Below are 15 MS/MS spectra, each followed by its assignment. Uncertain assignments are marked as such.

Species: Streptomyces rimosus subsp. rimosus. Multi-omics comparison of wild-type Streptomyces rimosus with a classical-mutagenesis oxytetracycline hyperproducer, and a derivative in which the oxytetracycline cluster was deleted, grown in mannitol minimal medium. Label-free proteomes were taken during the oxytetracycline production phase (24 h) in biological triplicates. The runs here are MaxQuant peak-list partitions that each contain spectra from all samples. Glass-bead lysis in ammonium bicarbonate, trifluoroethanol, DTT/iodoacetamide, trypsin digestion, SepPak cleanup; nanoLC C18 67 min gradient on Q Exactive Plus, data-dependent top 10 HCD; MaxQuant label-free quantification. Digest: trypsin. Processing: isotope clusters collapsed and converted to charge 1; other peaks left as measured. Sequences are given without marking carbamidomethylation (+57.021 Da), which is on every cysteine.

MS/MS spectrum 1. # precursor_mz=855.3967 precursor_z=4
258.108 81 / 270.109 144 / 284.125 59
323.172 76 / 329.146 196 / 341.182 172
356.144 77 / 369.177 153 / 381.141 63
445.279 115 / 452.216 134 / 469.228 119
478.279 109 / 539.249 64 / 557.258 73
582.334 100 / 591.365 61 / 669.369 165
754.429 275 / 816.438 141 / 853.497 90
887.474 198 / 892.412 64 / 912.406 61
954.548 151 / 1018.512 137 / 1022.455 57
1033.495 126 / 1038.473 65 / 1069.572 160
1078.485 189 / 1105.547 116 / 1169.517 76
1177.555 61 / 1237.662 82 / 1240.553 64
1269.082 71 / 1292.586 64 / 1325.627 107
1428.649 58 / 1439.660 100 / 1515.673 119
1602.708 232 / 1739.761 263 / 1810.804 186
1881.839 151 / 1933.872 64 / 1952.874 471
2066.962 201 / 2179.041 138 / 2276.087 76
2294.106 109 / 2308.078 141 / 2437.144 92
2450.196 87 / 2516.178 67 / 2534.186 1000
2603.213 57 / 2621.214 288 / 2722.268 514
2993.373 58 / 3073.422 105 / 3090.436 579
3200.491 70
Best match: AEQPN[+0.9840]GVTSPEELIAAAHSSCYSMAFSHGLAGK (fairly confident)
Theoretical neutral mass: 3417.5606 Da
Error: -0.8 ppm
Peak identities: 2534.186: y24, 3090.436: y30, 2722.268: y26, 1952.874: y19, 2621.214: y25, 1739.761: y16, 1602.708: y15, 887.474: y9, 329.146: b3, 1810.804: y17, 669.369: y7, 369.177: int. PN[+0.9840]GV, 1881.839: y18, 270.109: int. PN[+0.9840]G, 2308.078: y22, 816.438: y8, 2179.041: y21, 1018.512: y10, 1033.495: y20²⁺, 1515.673: y14, 469.228: int. PEEL, 1105.547: y11, 445.279: y5, 3073.422: y30-NH3, 582.334: y6, 2437.144: y23, 258.108: int. EQ, 356.144: int. PEE, 557.258: int. PN[+0.9840]GVTS, 3200.491: y31-H2O, 2516.178: y24-H2O, 1428.649: y13, 2993.373: y29, 2603.213: y25-H2O

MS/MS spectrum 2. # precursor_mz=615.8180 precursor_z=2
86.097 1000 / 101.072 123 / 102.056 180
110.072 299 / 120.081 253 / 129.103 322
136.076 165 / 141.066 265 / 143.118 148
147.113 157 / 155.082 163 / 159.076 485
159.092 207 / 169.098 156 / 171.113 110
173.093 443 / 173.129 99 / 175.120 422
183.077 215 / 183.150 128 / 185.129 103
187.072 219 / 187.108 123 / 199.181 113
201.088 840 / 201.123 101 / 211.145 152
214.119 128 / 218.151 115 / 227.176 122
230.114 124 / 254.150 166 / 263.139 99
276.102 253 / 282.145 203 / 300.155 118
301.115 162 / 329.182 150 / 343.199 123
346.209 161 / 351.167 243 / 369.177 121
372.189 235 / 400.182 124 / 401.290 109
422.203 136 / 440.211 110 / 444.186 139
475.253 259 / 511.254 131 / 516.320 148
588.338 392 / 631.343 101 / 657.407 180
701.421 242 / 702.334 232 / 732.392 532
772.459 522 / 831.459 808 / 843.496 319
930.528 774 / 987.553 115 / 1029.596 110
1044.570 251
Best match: N[+0.9840]AGGVVTDDIIR (confident)
Theoretical neutral mass: 1229.6252 Da
Error: -3.0 ppm
Peak identities: 86.097: L/I immonium, 831.459: y7, 930.528: y8, 732.392: y6, 159.076: a2, 175.120: y1, 1044.570: y10, 372.189: a5, 187.072: b2, 301.115: b4, 516.320: y4, 214.119: int. GGV, 400.182: b5, 987.553: y9, 401.290: y3, 631.343: y5

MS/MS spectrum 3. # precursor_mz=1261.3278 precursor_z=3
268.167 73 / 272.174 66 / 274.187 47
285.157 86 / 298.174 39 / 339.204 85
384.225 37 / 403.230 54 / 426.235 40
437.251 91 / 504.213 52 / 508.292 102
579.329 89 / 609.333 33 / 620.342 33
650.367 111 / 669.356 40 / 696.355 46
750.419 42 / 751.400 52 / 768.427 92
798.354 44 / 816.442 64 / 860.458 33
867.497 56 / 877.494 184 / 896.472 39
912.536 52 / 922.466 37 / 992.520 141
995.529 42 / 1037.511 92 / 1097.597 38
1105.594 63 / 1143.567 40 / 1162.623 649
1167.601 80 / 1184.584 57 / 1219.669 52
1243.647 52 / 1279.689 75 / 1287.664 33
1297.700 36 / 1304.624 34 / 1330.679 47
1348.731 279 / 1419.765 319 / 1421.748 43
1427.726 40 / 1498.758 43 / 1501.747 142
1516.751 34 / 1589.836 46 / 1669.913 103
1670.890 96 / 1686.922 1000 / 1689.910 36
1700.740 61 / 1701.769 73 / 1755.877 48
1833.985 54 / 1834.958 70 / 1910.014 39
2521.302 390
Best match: VNAVSPTVVTESLPDYGAFFPGIASVGLDQVAAAYVR via the M+1 peak (confident)
Theoretical neutral mass: 3779.9410 Da
Peak identities: 1686.922: y17, 1162.623: y11, 1419.765: y14, 1348.731: y13, 877.494: y8, 992.520: y9, 650.367: y6, 1669.913: y17-NH3, 508.292: y4, 768.427: b8, 437.251: y3, 579.329: y5, 285.157: b3, 339.204: int. PGIA, 1167.601: b12-NH3, 1279.689: b13-H2O, 268.167: int. PGI, 1105.594: y10, 867.497: b9, 1833.985: y18, 504.213: int. PDYGA, 751.400: b8-NH3, 274.187: y2, 1498.758: y29-NH3²⁺, 750.419: b8-H2O, 426.235: int. PGIAS, 669.356: b7, 1097.597: b11, 384.225: b4, 1297.700: b13, 860.458: y8-NH3

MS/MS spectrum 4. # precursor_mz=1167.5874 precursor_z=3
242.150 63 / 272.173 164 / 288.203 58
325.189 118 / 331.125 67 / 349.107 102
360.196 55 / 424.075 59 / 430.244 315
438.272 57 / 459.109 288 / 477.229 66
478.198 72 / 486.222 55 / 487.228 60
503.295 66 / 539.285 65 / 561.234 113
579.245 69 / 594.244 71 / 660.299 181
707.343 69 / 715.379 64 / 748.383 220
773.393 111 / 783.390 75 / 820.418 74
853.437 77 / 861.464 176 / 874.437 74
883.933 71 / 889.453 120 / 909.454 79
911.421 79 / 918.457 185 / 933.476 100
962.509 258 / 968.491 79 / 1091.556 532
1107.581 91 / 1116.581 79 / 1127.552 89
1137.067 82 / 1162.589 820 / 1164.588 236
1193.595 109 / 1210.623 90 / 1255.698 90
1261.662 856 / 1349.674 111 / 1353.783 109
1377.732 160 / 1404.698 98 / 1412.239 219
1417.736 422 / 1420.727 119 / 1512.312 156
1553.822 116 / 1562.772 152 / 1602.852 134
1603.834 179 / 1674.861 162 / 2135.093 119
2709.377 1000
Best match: GGTDFTVLPVQLHGDAAFAGQ[+0.9840]GVVAETLNMSQLR (fairly confident)
Theoretical neutral mass: 3499.7406 Da
Error: -0.1 ppm
Peak identities: 1261.662: y11, 1162.589: y10, 1091.556: y9, 1417.736: y13, 962.509: y8, 748.383: y6, 1412.239: y27²⁺, 660.299: b7-H2O, 1603.834: y15, 861.464: y7, 1674.861: y16, 1512.312: y29²⁺, 325.189: int. PVQ, 561.234: b6-H2O, 773.393: b8-H2O, 1193.595: y23²⁺, 1137.067: y22²⁺, 478.198: b5, 579.245: b6, 331.125: b4, 503.295: y4, 242.150: int. QL, 288.203: y2, 438.272: int. LPVQ

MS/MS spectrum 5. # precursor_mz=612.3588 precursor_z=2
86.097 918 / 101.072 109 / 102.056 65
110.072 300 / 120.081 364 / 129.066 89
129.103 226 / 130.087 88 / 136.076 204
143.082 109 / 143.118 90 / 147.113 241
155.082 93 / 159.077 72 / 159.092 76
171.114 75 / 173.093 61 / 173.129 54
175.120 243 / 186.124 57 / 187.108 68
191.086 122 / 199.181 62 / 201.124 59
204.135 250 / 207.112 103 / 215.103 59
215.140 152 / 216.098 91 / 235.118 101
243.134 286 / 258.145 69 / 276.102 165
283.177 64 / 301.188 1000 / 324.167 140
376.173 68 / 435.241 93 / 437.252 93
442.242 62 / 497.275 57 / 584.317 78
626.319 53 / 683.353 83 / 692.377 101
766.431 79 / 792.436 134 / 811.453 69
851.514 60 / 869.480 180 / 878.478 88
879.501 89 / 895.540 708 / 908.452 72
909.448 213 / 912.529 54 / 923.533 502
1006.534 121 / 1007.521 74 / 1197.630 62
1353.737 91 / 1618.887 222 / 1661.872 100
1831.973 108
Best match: GEVRPGLTIPGK (fairly confident)
Theoretical neutral mass: 1222.7034 Da
Error: -0.3 ppm
Termini: one end was not made by the enzyme
Peak identities: 301.188: y3, 86.097: L/I immonium, 895.540: a9, 923.533: b9, 204.135: y2, 147.113: y1, 129.103: y1-H2O, 792.436: b8-H2O, 692.377: b7-NH3, 130.087: y1-NH3, 159.077: a2, 258.145: a3, 187.108: y2-NH3, 102.056: E immonium, 283.177: y3-H2O, 442.242: b4, 186.124: y2-H2O

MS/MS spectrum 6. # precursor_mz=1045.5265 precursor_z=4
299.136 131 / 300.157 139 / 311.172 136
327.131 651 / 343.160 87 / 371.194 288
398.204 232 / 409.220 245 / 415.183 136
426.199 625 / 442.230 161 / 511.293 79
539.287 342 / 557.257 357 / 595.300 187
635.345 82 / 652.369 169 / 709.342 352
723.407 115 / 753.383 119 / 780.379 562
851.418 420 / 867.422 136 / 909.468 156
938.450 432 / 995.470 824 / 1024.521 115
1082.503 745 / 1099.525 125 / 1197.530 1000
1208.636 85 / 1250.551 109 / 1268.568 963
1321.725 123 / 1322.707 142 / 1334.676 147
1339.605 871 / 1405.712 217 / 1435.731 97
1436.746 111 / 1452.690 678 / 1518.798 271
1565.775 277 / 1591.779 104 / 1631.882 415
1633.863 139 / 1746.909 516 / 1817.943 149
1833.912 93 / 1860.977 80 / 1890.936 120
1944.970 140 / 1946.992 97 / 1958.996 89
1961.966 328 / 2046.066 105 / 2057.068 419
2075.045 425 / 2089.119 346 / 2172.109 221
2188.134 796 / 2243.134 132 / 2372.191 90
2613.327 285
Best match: AAVEADPVNPEYVVHALDALLPDNVILAADSGSAANWYAR via the M+1 peak (confident)
Theoretical neutral mass: 4177.0756 Da
Peak identities: 1197.530: y11, 1268.568: y12, 1339.605: y13, 995.470: y9, 2188.134: b21, 1082.503: y10, 1452.690: y14, 327.131: int. PDN, 426.199: int. DPVN, 780.379: y6, 938.450: y8, 2075.045: b20, 851.418: y7, 557.257: b6, 709.342: y5, 539.287: int. PDNVI, 1961.966: b19, 371.194: b4, 2613.327: b25, 1565.775: y15, 409.220: y3, 595.300: y4, 652.369: int. PDNVIL, 442.230: b5, 300.157: int. AVE, 311.172: int. PVN, 867.422: b9, 415.183: int. VEAD, 1890.936: b18, 753.383: b8, 1250.551: y12-H2O, 1591.779: b15

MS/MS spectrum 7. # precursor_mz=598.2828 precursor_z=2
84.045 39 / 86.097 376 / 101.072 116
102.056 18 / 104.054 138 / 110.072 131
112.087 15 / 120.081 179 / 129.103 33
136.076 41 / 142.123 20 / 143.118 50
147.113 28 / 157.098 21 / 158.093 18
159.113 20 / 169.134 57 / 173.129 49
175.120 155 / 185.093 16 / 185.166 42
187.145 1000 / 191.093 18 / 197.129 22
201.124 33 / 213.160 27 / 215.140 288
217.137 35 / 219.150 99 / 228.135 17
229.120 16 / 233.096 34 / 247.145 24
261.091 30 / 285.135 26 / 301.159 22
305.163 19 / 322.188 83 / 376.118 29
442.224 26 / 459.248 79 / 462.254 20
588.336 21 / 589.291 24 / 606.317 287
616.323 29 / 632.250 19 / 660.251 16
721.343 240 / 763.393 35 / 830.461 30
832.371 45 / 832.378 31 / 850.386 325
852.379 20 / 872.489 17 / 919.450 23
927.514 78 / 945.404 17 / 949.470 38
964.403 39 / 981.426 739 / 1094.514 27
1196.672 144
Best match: TLMEDFHFR (confident)
Theoretical neutral mass: 1194.5492 Da
Error: +1.6 ppm
Termini: one end was not made by the enzyme
Peak identities: 187.145: a2, 981.426: y7, 86.097: L/I immonium, 850.386: y6, 215.140: b2, 606.317: y4, 721.343: y5, 120.081: F immonium, 175.120: y1, 104.054: M immonium, 110.072: H immonium, 322.188: y2, 459.248: y3, 832.371: y6-H2O, 964.403: y7-NH3, 84.045: E-H2O immonium, 233.096: int. ME-CO, 261.091: int. ME, 376.118: int. MED, 1094.514: y8, 442.224: y3-NH3, 285.135: int. FH, 589.291: y4-NH3, 197.129: b2-H2O, 305.163: y2-NH3, 102.056: E immonium, 158.093: y1-NH3, 112.087: R-NH3 immonium

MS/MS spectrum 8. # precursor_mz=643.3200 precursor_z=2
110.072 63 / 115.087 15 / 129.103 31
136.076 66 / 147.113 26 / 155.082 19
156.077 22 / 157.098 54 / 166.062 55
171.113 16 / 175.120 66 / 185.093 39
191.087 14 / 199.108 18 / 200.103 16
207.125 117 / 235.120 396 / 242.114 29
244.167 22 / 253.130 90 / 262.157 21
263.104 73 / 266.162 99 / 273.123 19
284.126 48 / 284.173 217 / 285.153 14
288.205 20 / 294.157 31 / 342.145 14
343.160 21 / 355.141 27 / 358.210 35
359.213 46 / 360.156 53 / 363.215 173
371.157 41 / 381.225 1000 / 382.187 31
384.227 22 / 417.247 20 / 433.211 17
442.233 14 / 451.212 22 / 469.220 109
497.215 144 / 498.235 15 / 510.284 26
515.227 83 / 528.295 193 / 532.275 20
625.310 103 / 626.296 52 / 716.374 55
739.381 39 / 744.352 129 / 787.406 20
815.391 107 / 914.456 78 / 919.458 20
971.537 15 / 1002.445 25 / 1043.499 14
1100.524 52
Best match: no peptide assigned

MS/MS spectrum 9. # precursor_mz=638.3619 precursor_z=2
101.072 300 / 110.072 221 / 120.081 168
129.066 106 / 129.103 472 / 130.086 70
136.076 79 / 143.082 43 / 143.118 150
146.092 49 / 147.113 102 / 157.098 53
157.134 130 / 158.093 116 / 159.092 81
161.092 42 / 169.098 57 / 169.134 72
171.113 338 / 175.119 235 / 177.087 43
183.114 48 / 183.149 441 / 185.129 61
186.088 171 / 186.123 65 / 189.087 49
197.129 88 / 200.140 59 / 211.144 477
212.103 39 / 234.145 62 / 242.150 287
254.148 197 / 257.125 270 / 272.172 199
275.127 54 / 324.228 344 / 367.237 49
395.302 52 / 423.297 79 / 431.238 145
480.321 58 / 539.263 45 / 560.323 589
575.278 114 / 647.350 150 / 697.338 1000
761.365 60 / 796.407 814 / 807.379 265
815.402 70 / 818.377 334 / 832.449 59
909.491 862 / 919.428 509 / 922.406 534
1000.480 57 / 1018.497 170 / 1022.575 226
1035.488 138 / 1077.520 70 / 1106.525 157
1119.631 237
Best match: GVPIIVHEANAR (confident)
Theoretical neutral mass: 1274.7095 Da
Error: -0.2 ppm
Peak identities: 697.338: y6, 909.491: y8, 796.407: y7, 560.323: y10²⁺, 211.144: int. PI, 129.103: a2, 183.149: int. PI-CO, 324.228: int. PII, 257.125: int. ANA, 1119.631: y10, 175.119: y1, 1022.575: y9, 110.072: H immonium, 254.148: b3, 186.088: int. AN, 431.238: y4, 158.093: y1-NH3, 197.129: int. VP, 423.297: int. VPII, 169.134: int. VP-CO, 480.321: b5, 157.098: b2, 367.237: b4

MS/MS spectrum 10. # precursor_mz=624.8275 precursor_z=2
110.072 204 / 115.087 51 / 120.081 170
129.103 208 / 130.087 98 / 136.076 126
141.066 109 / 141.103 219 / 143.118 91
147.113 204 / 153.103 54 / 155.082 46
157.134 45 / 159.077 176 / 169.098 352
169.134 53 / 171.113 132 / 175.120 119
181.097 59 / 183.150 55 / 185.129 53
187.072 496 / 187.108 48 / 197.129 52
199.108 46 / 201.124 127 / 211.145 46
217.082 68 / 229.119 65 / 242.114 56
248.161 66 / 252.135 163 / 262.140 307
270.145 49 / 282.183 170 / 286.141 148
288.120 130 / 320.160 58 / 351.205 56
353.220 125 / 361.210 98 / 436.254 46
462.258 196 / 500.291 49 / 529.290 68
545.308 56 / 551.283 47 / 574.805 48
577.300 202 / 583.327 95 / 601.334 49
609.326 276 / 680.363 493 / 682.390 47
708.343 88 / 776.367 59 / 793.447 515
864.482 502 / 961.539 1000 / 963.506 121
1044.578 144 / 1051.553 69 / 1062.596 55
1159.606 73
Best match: ADTPALAFTVDK (confident)
Theoretical neutral mass: 1247.6398 Da
Error: +0.5 ppm
Termini: one end was not made by the enzyme
Peak identities: 961.539: y9, 793.447: y7, 864.482: y8, 187.072: b2, 680.363: y6, 169.098: int. PA, 262.140: y2, 609.326: y5, 141.103: int. PA-CO, 129.103: y1-H2O, 147.113: y1, 462.258: y4, 159.077: a2, 282.183: int. PAL, 120.081: F immonium, 252.135: int. TPA-H2O, 1044.578: y10-H2O, 171.113: int. TP-CO, 288.120: b3, 201.124: int. TV, 353.220: int. PALA, 130.087: y1-NH3, 361.210: y3, 1159.606: y11-H2O, 217.082: int. DT, 181.097: int. TP-H2O, 320.160: int. AFT, 1062.596: y10, 185.129: int. AL, 601.334: int. PALAFT, 500.291: int. PALAF, 270.145: int. TPA, 551.283: b6-H2O, 199.108: int. TP, 157.134: int. AL-CO

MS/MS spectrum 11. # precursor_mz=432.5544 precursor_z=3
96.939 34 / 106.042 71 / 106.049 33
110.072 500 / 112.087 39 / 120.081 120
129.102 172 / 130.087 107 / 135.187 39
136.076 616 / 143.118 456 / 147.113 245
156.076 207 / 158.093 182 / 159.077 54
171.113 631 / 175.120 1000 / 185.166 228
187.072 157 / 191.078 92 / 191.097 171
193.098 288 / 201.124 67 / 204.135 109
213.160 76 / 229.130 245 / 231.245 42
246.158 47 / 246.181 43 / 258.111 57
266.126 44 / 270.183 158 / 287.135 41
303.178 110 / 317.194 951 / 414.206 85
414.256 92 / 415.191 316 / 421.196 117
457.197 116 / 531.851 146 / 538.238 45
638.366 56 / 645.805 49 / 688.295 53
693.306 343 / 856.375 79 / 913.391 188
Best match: VAVLGYGSQGHAH (confident)
Theoretical neutral mass: 1294.6418 Da
Error: -0.4 ppm
Termini: one end was not made by the enzyme
Peak identities: 171.113: b2, 136.076: Y immonium, 110.072: H immonium, 143.118: a2, 693.306: y7, 156.076: y1, 913.391: y9, 270.183: b3, 421.196: y4, 457.197: y9²⁺, 856.375: y8, 266.126: int. GHA

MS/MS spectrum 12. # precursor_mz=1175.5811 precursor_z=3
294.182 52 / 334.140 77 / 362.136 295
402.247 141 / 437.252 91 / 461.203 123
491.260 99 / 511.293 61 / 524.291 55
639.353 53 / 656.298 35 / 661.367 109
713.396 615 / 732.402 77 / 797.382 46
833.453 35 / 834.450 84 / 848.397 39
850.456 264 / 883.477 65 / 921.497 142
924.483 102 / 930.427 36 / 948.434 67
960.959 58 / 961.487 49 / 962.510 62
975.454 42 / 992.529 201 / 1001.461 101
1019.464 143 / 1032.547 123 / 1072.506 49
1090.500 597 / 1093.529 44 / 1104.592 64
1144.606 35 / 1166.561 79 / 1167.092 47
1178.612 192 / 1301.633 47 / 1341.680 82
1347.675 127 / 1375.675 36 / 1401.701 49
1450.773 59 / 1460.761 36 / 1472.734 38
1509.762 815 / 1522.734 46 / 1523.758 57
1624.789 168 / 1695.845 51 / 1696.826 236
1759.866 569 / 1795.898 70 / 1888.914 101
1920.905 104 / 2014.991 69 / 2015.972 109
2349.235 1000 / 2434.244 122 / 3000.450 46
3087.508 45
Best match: TVVHSCYTAAPLTAQQVADPAYWAAHPVDQVR via the M+2 peak (leaning); or TVVHSCYTAAPLTAQQ[+0.9840]VADPAYWAAHPVDQVR via the M+1 peak (doubtful); or TVVHSCYTAAPLTAQ[+0.9840]QVADPAYWAAHPVDQVR via the M+1 peak (doubtful)
A deamidated peptide is hard to tell from a heavier isotope of the unmodified one.
Peak identities, taking the likeliest candidate: 1509.762: y13, 713.396: y6, 1090.500: b10, 850.456: y7, 992.529: y9, 1178.612: y10, 1624.789: y14, 1019.464: b9, 921.497: y8, 402.247: y3, 1001.461: b9-H2O, 437.252: b4, 1341.680: y11, 948.434: b8, 511.293: int. PLTAQ, 524.291: b5, 639.353: int. PLTAQQ, 1695.845: y15, 1401.701: b13, 1072.506: b10-H2O, 1301.633: b24²⁺, 1472.734: b14, 930.427: b8-H2O

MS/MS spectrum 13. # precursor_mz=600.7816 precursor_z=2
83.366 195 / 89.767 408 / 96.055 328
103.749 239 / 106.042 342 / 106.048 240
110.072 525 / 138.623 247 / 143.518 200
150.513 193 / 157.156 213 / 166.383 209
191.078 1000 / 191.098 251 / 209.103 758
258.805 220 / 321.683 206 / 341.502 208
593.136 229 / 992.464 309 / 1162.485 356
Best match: AHSGQVCSAGAR (tentative)
Peak identities: 209.103: b2, 110.072: H immonium, 992.464: y10

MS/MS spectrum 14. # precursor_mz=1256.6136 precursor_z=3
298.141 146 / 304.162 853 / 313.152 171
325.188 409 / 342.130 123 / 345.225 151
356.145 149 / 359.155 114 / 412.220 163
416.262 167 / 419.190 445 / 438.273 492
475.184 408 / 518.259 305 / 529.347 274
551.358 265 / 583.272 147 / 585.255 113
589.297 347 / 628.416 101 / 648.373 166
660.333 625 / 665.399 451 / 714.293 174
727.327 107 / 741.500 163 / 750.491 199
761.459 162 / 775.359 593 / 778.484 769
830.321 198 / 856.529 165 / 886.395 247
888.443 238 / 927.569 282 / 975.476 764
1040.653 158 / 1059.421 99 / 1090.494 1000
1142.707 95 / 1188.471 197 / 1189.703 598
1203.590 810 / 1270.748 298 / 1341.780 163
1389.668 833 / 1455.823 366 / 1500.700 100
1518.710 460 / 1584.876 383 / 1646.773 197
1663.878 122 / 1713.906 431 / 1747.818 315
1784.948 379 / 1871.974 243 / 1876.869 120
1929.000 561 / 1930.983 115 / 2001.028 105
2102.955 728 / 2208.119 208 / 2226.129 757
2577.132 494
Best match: NPIIIGGLPSQVPDFDPEETQEWLDSLDAAVDER via the M+2 peak (confident)
Theoretical neutral mass: 3764.8057 Da
Peak identities: 304.162: y2, 1389.668: y12, 1203.590: y11, 778.484: b8, 975.476: y9, 2102.955: y18, 660.333: y6, 1189.703: b12, 775.359: y7, 2577.132: y22, 438.273: b4, 1518.710: y13, 665.399: b7, 419.190: y3, 325.188: b3, 475.184: int. PDFD, 589.297: y5, 1747.818: y15, 518.259: y4, 551.358: b5, 1871.974: b18-H2O, 888.443: y8, 750.491: a8, 1646.773: y14, 714.293: int. PEETQE, 313.152: int. PSQ, 648.373: b7-NH3, 412.220: int. PSQV, 761.459: b8-NH3, 356.145: int. PEE, 342.130: int. DPE, 1663.878: b16, 1876.869: y16, 359.155: int. ETQ, 585.255: int. PEETQ, 1500.700: y13-H2O

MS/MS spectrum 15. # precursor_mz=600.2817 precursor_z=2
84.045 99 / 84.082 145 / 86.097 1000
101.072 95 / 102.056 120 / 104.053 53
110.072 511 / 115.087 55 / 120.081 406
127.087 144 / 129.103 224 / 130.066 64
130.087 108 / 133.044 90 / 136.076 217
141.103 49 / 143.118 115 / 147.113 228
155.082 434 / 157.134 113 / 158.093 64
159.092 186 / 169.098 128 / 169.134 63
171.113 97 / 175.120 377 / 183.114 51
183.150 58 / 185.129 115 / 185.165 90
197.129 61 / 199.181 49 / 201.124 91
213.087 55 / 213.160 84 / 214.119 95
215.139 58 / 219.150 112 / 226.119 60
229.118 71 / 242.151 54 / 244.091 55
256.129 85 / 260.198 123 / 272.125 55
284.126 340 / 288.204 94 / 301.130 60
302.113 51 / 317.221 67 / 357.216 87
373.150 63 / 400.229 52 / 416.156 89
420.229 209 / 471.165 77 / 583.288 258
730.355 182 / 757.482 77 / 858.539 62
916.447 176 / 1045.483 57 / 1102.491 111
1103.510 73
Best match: PGEWFYCLK (confident)
Theoretical neutral mass: 1198.5481 Da
Error: +0.6 ppm
Peak identities: 86.097: L/I immonium, 155.082: b2, 120.081: F immonium, 284.126: b3, 583.288: y4, 147.113: y1, 129.103: y1-H2O, 136.076: Y immonium, 420.229: y3, 159.092: W immonium, 730.355: y5, 916.447: y6, 84.082: K-NH3 immonium, 127.087: a2, 260.198: y2, 102.056: E immonium, 1102.491: y8, 130.087: y1-NH3, 84.045: E-H2O immonium, 133.044: C(cam) immonium, 256.129: a3, 373.150: int. GEW, 1045.483: y7